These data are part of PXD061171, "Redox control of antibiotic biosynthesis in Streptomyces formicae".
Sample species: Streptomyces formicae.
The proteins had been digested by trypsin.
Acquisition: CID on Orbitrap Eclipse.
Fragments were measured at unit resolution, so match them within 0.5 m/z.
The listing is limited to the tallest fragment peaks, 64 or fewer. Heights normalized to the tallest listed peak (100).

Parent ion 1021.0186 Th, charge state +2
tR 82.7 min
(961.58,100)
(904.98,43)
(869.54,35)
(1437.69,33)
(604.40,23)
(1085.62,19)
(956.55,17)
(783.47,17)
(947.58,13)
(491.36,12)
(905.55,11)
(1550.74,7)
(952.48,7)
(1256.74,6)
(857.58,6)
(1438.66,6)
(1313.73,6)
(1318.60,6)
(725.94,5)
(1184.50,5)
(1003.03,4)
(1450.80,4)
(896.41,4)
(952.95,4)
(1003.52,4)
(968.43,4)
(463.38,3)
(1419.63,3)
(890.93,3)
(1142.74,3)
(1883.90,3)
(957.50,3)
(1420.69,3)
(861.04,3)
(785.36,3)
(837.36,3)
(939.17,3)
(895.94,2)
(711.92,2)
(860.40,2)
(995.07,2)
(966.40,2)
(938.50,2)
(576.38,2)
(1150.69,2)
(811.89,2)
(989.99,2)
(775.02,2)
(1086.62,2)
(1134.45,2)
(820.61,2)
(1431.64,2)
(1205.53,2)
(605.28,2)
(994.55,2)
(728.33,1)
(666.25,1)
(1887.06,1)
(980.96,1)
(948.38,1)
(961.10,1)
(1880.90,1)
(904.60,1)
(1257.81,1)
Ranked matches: {"[TMTpro]-WLPGVVEGNGHDGDAIT": 0.99}
PTMs: a TMTpro tag on the N-terminus
Chemical formula: C84[13C]7H138N22[15N]2O29
Monoisotopic mass: 2040.0237 Da
Error: -0.5 ppm
Backbone bonds with an ion: 12 of 16
Cleavage: one end was not made by the enzyme
Assigned peaks:
mz,ion
728.33,y7
785.36,y8
1184.50,y12
1437.69,y15
1550.74,y16
491.36,b1
604.40,b2
857.58,b5
1085.62,b7
1142.74,b8
1256.74,b9
1313.73,b10
1450.80,b11
725.94,b11++
783.47,b12++
869.54,b14++
904.98,b15++
961.58,b16++
1419.63,y15-H2O
463.38,a1
576.38,a2
956.55,b6 or y10
605.28,b2 iso1
1086.62,b7 iso1
1257.81,b9 iso1
1438.66,y15 iso1